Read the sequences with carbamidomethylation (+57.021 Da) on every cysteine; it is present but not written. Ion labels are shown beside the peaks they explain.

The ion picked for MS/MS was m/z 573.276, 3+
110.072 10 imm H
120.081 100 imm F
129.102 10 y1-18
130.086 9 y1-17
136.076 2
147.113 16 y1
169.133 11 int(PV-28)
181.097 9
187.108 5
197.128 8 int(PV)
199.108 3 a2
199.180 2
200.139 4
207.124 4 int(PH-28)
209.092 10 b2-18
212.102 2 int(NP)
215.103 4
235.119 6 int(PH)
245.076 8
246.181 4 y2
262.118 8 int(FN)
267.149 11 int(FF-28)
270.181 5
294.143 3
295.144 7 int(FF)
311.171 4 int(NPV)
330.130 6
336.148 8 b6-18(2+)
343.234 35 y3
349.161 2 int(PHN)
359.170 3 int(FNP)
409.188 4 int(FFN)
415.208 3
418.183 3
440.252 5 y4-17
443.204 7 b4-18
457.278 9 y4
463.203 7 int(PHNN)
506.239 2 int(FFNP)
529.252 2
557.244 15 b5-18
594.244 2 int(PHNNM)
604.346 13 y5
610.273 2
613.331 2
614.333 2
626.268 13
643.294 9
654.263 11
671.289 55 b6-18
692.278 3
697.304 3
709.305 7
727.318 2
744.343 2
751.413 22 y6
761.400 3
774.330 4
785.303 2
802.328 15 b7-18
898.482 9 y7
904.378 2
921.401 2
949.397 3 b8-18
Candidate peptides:
  EPPHNNMFFFNPVK - 0.99
PTMs: none
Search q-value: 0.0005
Measured neutral mass: 1716.806 Da
Order taken from the database: E1-M7

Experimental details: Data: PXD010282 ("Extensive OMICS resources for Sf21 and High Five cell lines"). Species listed for the study: Spodoptera frugiperda and Trichoplusia ni. The peptides result from digestion with trypsin. Note that fragments of known charge are reported as if singly charged.